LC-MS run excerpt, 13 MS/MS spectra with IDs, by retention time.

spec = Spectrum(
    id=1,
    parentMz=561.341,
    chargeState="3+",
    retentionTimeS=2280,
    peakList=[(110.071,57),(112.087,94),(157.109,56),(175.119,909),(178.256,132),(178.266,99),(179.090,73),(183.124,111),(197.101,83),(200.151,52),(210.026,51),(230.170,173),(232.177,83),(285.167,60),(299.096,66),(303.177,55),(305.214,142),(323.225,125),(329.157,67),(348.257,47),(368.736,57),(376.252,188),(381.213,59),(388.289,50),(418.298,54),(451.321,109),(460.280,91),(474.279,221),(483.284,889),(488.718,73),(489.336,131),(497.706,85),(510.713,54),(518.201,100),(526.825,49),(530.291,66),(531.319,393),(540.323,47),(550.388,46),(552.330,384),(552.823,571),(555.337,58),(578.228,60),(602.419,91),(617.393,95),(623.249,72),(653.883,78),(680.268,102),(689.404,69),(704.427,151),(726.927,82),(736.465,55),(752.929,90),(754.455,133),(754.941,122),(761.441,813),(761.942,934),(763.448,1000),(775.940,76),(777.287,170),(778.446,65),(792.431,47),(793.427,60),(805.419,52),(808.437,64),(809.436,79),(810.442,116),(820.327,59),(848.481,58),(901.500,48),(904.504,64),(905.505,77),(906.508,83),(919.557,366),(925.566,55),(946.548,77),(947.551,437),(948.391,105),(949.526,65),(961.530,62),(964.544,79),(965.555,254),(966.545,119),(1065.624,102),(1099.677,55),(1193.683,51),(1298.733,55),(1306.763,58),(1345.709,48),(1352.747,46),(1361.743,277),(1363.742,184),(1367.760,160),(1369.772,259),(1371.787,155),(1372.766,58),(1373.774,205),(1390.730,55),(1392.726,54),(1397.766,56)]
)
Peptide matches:
  (tmtpro)-ALQSIEK(tmtpro)ER | 99%
Residues whose order the peaks leave open: I5-E6, K7-E8
Fragment ions: y1 175.12 | y3 736.47 | y3^2+ 368.74 | y6 1065.62 | y7 1193.68 | y8 1306.76 | y8^2+ 653.88 | b1 376.25 | b2 489.34 | b3 617.39 | b4 704.43 | b6 946.55 | b8^2+ 754.46 | y1-18 157.11 | y4-17 848.48 | a1 348.26 | precursor-18^3+ 555.34 | immonium R-17 112.09 | tag ion 305.21

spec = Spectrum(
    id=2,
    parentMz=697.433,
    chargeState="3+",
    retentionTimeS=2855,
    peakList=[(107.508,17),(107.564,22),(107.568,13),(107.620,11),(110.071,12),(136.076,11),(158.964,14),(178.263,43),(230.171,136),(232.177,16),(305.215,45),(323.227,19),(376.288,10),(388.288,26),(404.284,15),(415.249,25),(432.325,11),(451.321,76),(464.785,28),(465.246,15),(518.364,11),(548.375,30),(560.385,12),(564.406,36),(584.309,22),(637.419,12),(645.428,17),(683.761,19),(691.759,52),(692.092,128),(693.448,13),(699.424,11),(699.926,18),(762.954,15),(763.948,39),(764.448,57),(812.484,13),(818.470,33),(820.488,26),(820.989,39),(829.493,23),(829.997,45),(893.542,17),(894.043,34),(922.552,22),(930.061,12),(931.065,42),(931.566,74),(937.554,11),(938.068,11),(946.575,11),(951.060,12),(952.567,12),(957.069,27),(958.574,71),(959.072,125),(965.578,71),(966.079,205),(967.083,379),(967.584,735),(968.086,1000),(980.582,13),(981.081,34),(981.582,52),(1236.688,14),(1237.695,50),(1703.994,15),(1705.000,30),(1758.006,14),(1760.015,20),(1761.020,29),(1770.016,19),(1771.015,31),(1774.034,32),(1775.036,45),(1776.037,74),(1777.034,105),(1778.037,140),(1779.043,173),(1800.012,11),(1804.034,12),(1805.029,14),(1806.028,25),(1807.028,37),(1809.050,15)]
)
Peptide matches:
  (tmtpro)-VREEFK(tmtpro)ELK(tmtpro) | 90%
Residues whose order the peaks leave open: F5-K6
Fragment ions: y1 451.32 | y2 564.41 | y3 693.45 | b1 404.28 | b2 560.39 | b4 818.47 | b6^2+ 699.42 | b7^2+ 763.95 | b8^2+ 820.49 | a1 376.29 | precursor-17^3+ 691.76 | tag ion 305.22 | precursor-17^3+ iso1 692.09 | b6^2+ iso1 699.93 | b7^2+ iso1 764.45 | b8^2+ iso1 820.99

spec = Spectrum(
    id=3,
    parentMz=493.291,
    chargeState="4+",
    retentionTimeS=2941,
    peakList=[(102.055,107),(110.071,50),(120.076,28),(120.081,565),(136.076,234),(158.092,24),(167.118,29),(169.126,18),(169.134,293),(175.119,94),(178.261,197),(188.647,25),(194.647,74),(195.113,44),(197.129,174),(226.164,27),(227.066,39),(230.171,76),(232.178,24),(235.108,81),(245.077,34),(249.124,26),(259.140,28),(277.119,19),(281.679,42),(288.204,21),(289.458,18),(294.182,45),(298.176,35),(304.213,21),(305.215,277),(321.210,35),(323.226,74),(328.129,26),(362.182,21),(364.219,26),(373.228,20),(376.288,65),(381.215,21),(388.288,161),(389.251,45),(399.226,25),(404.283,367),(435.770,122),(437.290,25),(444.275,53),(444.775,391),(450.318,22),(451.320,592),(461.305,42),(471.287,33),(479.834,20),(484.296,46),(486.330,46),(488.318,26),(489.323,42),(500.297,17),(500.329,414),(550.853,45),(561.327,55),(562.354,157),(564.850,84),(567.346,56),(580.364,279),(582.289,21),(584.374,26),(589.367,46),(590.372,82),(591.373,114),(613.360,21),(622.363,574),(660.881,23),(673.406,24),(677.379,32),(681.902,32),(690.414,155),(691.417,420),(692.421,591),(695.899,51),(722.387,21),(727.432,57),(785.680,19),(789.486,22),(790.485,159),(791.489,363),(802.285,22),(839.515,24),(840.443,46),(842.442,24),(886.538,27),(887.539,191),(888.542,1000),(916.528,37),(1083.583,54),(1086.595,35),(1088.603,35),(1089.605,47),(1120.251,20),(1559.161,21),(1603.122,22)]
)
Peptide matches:
  (tmtpro)-VYK(tmtpro)EDFEK(tmtpro) | 99%
Residues whose order the peaks leave open: none
Fragment ions: y1 451.32 | y1^2+ 226.16 | y2 580.36 | y3 727.43 | y3^2+ 364.22 | b1 404.28 | b2 567.35 | b3^2+ 500.33 | b4^2+ 564.85 | b5^2+ 622.36 | b6^2+ 695.90 | y2-18 562.35 | y2-18^2+ 281.68 | b5-18^2+ 613.36 | a1 376.29 | int(K(tmtpro)ED) 677.38 | int(YK(tmtpro)ED) 840.44 | immonium E 102.06 | immonium F 120.08 | immonium Y 136.08 | tag ion 305.22

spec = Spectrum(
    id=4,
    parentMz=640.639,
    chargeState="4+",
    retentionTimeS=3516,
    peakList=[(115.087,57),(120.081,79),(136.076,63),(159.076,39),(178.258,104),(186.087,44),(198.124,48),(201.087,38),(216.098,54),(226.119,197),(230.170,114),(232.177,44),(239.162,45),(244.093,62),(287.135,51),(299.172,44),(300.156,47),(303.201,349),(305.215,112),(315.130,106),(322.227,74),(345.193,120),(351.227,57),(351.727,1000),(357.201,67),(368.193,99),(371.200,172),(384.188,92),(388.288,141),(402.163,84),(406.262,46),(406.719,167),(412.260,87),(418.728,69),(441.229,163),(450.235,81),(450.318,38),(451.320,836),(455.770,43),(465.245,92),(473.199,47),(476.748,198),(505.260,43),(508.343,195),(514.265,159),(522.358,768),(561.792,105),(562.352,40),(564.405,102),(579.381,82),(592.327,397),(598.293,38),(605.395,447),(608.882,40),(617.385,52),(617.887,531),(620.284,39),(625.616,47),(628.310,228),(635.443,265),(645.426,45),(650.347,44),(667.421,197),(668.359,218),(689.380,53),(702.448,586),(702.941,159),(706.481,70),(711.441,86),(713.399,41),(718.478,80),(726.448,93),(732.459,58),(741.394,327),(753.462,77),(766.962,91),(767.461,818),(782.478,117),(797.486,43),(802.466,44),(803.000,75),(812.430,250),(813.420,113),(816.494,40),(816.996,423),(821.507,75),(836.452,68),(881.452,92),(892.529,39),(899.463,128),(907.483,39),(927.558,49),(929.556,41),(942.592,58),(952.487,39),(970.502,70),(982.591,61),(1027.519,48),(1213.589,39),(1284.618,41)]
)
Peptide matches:
  (tmtpro)-TADPIK(tmtpro)VAEVPQPPGK(tmtpro) | 99%
Residues whose order the peaks leave open: A2-D3, P11-Q12
Fragment ions: y1 451.32 | y2 508.34 | y3 605.40 | y3^2+ 303.20 | y4 702.45 | y4^2+ 351.73 | y6 927.56 | b1 406.26 | b3 592.33 | b4 689.38 | b5 802.47 | b6^2+ 617.89 | b7^2+ 667.42 | b8^2+ 702.94 | b9^2+ 767.46 | b10^2+ 817.00 | b12^2+ 929.56 | y6-17^2+ 455.77 | b6-18^2+ 608.88 | int(PQ-28) 198.12 | int(AE) 201.09 | int(PQ) 226.12 | int(VAE) 300.16 | int(K(tmtpro)VAE) 732.46 | int(PIK(tmtpro)VAE) 942.59 | tag ion 305.22
Looks chimeric with: (tmtpro)-C(cam)YIASAGADALAK(tmtpro) (3+), giving y2 522.36 | b2 628.31 | y3 635.44 | y4 706.48 | b3 741.39 | b4 812.43 | y5 821.51 | b5 899.46 | b6 970.50 | b7 1027.52 | b9 1213.59 | b10 1284.62

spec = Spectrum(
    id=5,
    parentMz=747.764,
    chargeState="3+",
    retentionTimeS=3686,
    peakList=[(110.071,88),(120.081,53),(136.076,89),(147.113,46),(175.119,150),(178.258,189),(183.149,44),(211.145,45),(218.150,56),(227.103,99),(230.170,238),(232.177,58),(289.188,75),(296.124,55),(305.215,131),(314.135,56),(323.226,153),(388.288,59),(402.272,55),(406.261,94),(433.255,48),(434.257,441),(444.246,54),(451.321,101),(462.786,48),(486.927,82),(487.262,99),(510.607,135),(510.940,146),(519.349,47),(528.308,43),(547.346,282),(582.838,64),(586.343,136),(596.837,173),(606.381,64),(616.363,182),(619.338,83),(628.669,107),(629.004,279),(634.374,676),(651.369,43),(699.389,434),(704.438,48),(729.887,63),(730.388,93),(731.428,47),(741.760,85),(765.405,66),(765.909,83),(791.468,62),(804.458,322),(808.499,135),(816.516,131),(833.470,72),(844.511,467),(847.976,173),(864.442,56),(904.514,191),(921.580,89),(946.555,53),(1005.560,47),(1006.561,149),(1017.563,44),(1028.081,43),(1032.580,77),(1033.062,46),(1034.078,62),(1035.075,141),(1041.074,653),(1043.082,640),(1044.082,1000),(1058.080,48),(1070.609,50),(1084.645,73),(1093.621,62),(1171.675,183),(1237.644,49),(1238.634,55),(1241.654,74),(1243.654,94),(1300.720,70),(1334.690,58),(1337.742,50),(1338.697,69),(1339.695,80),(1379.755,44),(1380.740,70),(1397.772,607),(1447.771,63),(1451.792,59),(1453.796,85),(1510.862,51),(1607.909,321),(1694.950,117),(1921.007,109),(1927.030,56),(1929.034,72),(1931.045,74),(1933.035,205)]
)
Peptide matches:
  (tmtpro)-ELSPLPESYLSNK(tmtpro)R | 99%
Residues whose order the peaks leave open: S11-K13
Fragment ions: y1 175.12 | y4 808.50 | y5 921.58 | y6 1084.65 | y7 1171.68 | y7^2+ 586.34 | y8 1300.72 | y9 1397.77 | y9^2+ 699.39 | y10 1510.86 | y11 1607.91 | y11^2+ 804.46 | y12 1694.95 | y12^2+ 847.98 | y13^2+ 904.51 | b1 434.26 | b2 547.35 | b3 634.37 | b4 731.43 | b5 844.51 | b7 1070.61 | b13^2+ 1034.08 | y3-17 704.44 | y4-17 791.47 | y9-18 1379.76 | y9-17 1380.74 | b3-18 616.36 | a1 406.26 | a2 519.35 | a3 606.38 | a5 816.52 | precursor-18^3+ 741.76 | int(PL-28) 183.15 | int(PL) 211.15 | int(PE) 227.10 | int(PES-18) 296.12 | int(PES) 314.14 | immonium Y 136.08 | tag ion 305.22

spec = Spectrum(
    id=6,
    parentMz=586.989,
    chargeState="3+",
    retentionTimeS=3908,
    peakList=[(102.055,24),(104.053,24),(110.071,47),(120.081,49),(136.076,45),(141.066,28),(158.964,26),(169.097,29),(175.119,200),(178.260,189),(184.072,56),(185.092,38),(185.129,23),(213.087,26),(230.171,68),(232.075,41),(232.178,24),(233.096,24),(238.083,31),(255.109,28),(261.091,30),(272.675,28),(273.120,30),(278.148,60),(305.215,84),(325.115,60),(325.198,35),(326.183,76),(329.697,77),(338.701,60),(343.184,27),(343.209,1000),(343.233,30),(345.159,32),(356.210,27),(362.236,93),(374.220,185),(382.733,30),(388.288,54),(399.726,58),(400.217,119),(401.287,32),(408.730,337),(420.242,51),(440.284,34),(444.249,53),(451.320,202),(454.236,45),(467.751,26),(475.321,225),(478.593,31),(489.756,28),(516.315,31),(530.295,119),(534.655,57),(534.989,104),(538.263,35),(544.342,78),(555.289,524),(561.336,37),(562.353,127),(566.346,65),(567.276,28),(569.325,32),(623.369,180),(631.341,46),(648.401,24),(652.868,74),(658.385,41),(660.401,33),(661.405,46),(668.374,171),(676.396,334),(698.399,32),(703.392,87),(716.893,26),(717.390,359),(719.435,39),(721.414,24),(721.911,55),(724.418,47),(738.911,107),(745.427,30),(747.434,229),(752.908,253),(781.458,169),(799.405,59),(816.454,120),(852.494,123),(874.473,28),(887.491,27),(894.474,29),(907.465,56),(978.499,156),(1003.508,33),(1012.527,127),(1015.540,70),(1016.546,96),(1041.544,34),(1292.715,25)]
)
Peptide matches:
  (tmtpro)-GLSNAC(cam)ALLPDPAR | 99%
Residues whose order the peaks leave open: P10-D11, P12-A13
Fragment ions: y1 175.12 | y3 343.21 | y5 555.29 | y5^2+ 278.15 | y6 668.37 | y7 781.46 | y8 852.49 | y9 1012.53 | b1 362.24 | b2 475.32 | b3 562.35 | b4 676.40 | b5 747.43 | b6 907.47 | b7 978.50 | y3-18 325.20 | y3-17 326.18 | y5-17 538.26 | b3-18 544.34 | b4-18 658.39 | a4 648.40 | a5 719.44 | int(PA) 169.10 | int(PD-28) 185.09 | int(AL) 185.13 | int(PD) 213.09 | int(AC(cam)) 232.08 | int(SNA-18) 255.11 | int(SNA) 273.12 | int(C(cam)AL) 345.16 | tag ion 305.22

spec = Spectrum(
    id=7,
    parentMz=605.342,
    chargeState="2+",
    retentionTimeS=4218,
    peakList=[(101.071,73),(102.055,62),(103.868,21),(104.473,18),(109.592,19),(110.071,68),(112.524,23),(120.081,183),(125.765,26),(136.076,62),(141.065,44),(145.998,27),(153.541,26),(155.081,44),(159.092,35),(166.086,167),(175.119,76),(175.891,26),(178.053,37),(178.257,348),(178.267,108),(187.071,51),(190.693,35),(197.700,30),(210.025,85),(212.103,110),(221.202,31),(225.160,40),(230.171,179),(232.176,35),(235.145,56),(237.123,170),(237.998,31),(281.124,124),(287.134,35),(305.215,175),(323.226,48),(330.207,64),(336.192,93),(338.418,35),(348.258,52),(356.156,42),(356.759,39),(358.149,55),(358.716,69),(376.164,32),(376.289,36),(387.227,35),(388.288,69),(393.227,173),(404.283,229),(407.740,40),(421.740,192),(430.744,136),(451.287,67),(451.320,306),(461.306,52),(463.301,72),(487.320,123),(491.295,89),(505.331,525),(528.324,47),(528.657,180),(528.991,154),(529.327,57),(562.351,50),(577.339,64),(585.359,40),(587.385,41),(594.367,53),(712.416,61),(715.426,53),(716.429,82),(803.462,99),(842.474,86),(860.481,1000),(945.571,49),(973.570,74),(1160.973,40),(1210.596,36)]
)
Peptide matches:
  (tmtpro)-VTPGGSGLAF | 99%
Residues whose order the peaks leave open: P3-G5
Fragment ions: y1 166.09 | y2 237.12 | b1 404.28 | b2 505.33 | b5 716.43 | b6 803.46 | b7 860.48 | b8 973.57 | b2-18 487.32 | b7-18 842.47 | a1 376.29 | a8 945.57 | int(PGG) 212.10 | int(PGGSG) 356.16 | immonium F 120.08 | tag ion 305.22

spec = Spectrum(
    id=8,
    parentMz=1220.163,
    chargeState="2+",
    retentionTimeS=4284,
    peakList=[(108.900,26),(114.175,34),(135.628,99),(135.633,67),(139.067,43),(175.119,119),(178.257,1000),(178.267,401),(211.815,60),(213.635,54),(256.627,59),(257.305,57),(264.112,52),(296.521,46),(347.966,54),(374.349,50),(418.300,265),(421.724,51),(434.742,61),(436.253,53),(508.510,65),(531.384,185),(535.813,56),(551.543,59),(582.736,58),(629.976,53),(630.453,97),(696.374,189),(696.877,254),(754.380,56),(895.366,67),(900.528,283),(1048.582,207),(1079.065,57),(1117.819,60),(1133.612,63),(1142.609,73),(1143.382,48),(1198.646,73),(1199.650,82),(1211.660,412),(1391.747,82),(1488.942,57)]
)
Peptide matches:
  (tmtpro)-LLVSSEDYGRDLTGVQNLR | 90%
Residues whose order the peaks leave open: S4-D7, G9-D11, L12-L18
Fragment ions: y1 175.12 | y8 900.53 | y12 1391.75 | y12^2+ 696.37 | b1 418.30 | b2 531.38 | b3 630.45 | b7 1048.58 | b8 1211.66 | y12^2+ iso1 696.88

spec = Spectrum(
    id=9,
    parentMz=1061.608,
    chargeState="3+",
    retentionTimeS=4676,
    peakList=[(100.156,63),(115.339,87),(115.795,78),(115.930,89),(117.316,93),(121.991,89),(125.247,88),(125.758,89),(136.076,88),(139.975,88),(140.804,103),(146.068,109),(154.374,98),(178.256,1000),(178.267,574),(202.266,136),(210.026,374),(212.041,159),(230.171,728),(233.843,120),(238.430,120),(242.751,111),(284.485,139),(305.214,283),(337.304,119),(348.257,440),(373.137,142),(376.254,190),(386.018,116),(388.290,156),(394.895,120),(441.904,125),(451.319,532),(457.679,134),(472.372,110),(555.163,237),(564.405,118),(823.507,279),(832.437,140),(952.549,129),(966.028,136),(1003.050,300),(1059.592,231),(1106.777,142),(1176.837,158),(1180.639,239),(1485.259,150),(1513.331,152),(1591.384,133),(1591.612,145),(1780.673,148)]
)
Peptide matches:
  (tmtpro)-AMK(tmtpro)DEEK(tmtpro)MEILEMQLK(tmtpro) | 90%
Residues whose order the peaks leave open: M2-E9, M13-Q14
Fragment ions: y1 451.32 | y2 564.41 | y4 823.51 | y5 952.55 | b1 376.25 | b9^2+ 1003.05 | b10^2+ 1059.59 | b12^2+ 1180.64 | a1 348.26 | tag ion 305.21

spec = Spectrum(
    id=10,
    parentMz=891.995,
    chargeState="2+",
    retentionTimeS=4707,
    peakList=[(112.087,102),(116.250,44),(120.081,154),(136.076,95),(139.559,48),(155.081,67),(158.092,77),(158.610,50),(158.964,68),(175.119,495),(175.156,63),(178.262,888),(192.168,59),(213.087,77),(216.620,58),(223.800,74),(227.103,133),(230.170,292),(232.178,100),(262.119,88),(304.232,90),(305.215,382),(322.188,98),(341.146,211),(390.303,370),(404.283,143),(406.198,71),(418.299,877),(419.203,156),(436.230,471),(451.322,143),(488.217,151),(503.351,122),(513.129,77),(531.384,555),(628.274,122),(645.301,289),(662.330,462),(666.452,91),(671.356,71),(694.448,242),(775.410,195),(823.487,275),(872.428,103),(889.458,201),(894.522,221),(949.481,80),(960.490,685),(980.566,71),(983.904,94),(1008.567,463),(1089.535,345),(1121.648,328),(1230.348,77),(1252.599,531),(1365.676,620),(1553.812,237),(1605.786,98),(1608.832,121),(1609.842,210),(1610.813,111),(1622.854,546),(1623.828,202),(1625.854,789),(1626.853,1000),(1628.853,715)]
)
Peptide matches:
  (tmtpro)-LLYEANLPENFR | 99%
Residues whose order the peaks leave open: P8-E9
Fragment ions: y1 175.12 | y2 322.19 | y3 436.23 | y5 662.33 | y6 775.41 | y7 889.46 | y8 960.49 | y9 1089.54 | y10 1252.60 | y11 1365.68 | b1 418.30 | b2 531.38 | b3 694.45 | b4 823.49 | b5 894.52 | b6 1008.57 | b7 1121.65 | y1-17 158.09 | y3-17 419.20 | y5-17 645.30 | y7-17 872.43 | a1 390.30 | a3 666.45 | int(PE) 227.10 | int(NF) 262.12 | int(PEN) 341.15 | int(LYE) 406.20 | int(PENF) 488.22 | immonium R-17 112.09 | immonium F 120.08 | immonium Y 136.08 | tag ion 305.22

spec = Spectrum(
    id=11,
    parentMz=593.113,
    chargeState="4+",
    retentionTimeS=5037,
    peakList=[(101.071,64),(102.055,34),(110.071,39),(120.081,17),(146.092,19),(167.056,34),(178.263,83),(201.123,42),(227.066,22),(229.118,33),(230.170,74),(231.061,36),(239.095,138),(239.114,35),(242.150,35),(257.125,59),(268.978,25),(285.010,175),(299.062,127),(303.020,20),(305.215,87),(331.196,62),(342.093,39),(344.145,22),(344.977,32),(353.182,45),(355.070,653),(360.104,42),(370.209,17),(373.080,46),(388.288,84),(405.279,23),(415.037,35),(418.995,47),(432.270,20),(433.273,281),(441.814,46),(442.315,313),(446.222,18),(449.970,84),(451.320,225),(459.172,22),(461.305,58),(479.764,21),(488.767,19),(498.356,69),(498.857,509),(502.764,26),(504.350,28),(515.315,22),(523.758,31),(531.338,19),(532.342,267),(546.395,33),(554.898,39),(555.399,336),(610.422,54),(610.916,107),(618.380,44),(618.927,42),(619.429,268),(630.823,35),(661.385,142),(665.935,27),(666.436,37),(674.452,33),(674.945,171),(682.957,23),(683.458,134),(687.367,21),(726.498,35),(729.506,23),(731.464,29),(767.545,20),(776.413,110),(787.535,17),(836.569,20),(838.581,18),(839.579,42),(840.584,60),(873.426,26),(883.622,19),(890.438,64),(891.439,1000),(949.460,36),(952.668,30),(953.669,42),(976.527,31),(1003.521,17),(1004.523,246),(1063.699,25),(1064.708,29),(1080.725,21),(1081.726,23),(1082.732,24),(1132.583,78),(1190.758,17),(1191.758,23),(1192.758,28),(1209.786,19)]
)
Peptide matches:
  (tmtpro)-QVEDDIQQLLK(tmtpro)K(tmtpro) | 99%
Residues whose order the peaks leave open: none
Fragment ions: y1 451.32 | y2 883.62 | y2^2+ 442.32 | y3^2+ 498.86 | y4^2+ 555.40 | y5^2+ 619.43 | y6^2+ 683.46 | b1 433.27 | b2 532.34 | b3 661.39 | b4 776.41 | b5 891.44 | b6 1004.52 | b7 1132.58 | y5-17^2+ 610.92 | y6-17^2+ 674.95 | b2-17 515.32 | b5-18 873.43 | a1 405.28 | a2 504.35 | a6 976.53 | int(VE-28) 201.12 | int(VE) 229.12 | int(DD) 231.06 | int(IQ) 242.15 | int(QQ) 257.13 | int(EDD-18) 342.09 | int(VED) 344.15 | int(EDD) 360.10 | int(IQQ) 370.21 | int(VEDD) 459.17 | int(LK(tmtpro)) 546.40 | int(QLLK(tmtpro)) 787.54 | immonium Q 101.07 | immonium E 102.06 | tag ion 305.22

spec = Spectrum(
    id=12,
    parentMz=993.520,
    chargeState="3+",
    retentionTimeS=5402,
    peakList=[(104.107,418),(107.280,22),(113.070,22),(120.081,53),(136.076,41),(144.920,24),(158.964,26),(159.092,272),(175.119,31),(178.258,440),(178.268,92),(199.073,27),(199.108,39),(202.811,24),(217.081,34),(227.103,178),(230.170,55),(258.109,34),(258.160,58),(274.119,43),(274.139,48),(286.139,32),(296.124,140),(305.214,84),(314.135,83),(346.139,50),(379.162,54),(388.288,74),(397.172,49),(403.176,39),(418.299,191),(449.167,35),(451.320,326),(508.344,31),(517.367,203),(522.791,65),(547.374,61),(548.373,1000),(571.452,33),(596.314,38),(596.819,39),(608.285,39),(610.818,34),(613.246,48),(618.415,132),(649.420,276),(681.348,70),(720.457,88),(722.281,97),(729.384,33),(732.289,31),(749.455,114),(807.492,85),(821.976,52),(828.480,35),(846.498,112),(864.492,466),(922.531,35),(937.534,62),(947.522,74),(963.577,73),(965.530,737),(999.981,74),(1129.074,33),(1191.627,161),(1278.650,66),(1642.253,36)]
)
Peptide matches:
  (tmtpro)-LVTMDTPESTSEFSWVGSATPK(tmtpro) | 99%
Residues whose order the peaks leave open: D5-T6, P7-E8, T10-W15, V16-G17
Fragment ions: y1 451.32 | y2 548.37 | y3 649.42 | y4 720.46 | y5 807.49 | y7 963.58 | b1 418.30 | b2 517.37 | b3 618.42 | b4 749.46 | b6 965.53 | b8 1191.63 | b9 1278.65 | y6-18 846.50 | b6-18 947.52 | a6 937.53 | int(DT-18) 199.07 | int(TP) 199.11 | int(DT) 217.08 | int(PE) 227.10 | int(SW) 274.12 | int(DTP-18) 296.12 | int(DTP) 314.14 | int(TMDT) 449.17 | immonium F 120.08 | immonium W 159.09 | tag ion 305.21

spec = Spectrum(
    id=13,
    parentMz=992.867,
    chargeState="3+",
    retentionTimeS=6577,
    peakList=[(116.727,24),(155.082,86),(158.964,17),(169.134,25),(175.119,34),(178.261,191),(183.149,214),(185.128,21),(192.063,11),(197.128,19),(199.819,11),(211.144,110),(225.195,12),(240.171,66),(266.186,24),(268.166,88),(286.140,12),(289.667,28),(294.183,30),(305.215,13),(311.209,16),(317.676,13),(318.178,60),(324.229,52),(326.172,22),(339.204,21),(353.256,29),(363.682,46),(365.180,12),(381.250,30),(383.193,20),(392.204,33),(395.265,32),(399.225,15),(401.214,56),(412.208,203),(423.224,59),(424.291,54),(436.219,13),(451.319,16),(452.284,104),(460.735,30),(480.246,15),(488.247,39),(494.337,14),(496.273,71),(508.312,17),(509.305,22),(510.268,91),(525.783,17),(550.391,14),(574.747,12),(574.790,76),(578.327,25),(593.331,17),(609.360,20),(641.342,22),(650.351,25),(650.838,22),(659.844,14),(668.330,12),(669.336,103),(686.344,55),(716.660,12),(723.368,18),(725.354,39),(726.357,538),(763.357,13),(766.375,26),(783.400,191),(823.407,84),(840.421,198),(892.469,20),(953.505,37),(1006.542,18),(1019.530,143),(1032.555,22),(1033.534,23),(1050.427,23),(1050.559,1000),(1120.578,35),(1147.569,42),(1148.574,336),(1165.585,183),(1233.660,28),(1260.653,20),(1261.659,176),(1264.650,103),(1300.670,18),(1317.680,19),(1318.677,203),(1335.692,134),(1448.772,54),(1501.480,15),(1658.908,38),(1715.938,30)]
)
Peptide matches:
  (tmtpro)-FGC(cam)GPPVEIGPILAVDPLGPPTSPER | 99%
Residues whose order the peaks leave open: P6-V7, P11-I12, P21-T22, P24-E25
Fragment ions: y1 175.12 | y3 401.21 | y4 488.25 | y6 686.34 | y7 783.40 | y7^2+ 392.20 | y8 840.42 | y9 953.51 | y10 1050.56 | y10^2+ 525.78 | y11 1165.59 | y12 1264.65 | y13 1335.69 | y14 1448.77 | y16 1658.91 | y17 1715.94 | b1 452.28 | b2 509.31 | b3 669.34 | b4 726.36 | b5 823.41 | b7 1019.53 | b8 1148.57 | b9 1261.66 | b10 1318.68 | y7-17 766.38 | y10-18 1032.56 | y10-17 1033.53 | y11-18 1147.57 | y13-18 1317.68 | b10-18 1300.67 | a1 424.29 | a3 641.34 | a8 1120.58 | a9 1233.66 | int(GP) 155.08 | int(PV-28) 169.13 | int(PI-28) 183.15 | int(LA) 185.13 | int(PV) 197.13 | int(PI) 211.14 | int(IGP) 268.17 | int(AVD) 286.14 | int(PPV) 294.18 | int(PIL) 324.23 | int(PVE) 326.17 | int(IGPI) 381.25 | int(AVDP) 383.19 | int(PILA) 395.27 | int(VEIG) 399.23 | int(PPVE) 423.22 | int(PPTSP) 480.25 | int(PILAV) 494.34 | int(PPVEIG) 593.33 | int(PILAVD) 609.36 | tag ion 305.22

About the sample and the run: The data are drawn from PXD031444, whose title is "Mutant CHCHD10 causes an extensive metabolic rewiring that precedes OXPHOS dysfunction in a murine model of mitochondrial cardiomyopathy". The sample was sourced from Mus musculus. Sample details: material: heart. Protease for the digest: trypsin. Spectra from Orbitrap Fusion Lumos, fragmentation method HCD.